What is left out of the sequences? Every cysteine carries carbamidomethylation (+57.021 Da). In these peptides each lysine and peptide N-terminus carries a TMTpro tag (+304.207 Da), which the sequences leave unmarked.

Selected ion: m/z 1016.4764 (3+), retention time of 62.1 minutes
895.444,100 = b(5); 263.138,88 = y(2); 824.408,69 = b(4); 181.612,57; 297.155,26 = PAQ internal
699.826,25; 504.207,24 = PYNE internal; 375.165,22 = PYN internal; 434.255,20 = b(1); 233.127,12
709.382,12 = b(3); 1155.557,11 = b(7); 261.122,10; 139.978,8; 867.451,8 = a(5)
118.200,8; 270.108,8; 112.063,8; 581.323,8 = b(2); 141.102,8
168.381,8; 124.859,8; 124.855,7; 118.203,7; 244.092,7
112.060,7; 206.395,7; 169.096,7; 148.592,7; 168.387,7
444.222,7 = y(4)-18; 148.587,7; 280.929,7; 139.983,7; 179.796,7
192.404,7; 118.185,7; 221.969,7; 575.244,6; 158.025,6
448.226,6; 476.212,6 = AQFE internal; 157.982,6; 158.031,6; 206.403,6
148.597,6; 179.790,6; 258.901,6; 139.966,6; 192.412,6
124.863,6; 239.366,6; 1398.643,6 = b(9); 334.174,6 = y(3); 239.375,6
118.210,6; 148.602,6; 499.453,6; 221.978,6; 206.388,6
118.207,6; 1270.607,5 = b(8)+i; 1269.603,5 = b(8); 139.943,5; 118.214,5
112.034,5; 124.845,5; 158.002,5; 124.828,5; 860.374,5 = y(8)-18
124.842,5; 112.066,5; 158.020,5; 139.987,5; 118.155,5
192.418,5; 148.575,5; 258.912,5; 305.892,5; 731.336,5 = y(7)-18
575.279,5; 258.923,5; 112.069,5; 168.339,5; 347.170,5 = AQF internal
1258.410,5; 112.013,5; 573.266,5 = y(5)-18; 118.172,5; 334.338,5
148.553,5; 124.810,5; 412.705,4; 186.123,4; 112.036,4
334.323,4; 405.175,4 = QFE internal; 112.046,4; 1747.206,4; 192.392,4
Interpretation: EFQDAPYNEVTGAPAQFEGTEQAPF
Estimated confidence: strong
Modified residues: only the fixed ones; Elemental formula: C131[13C]7H196N30[15N]2O46; Matched intensity: 45%; Source protein: Death-inducer obliterator 1 (DIDO1, Q9BTC0); Specificity: one end was not made by the enzyme; Order taken from the database: P6-Y7, V10-Q22, P24-F25

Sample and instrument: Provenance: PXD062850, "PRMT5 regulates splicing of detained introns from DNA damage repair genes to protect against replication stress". The sample material stems from Homo sapiens. Proteolysis: trypsin. Fragmentation: HCD; instrument: Orbitrap Eclipse.